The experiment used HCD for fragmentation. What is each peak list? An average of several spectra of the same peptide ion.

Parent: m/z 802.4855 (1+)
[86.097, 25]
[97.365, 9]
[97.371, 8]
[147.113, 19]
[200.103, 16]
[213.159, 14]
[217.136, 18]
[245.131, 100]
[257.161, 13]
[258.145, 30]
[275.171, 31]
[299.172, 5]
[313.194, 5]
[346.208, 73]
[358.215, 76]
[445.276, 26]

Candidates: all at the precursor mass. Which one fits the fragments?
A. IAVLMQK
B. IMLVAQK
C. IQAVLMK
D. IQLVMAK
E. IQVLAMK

B

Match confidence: 99%
Peak identities:
86.097	immonium L/I
147.113	y1
200.103	int. AQ
213.159	int. LV
217.136	a2
245.131	b2
257.161	y2-H2O
275.171	y2
299.172	int. VAQ
346.208	y3
358.215	b3
445.276	y4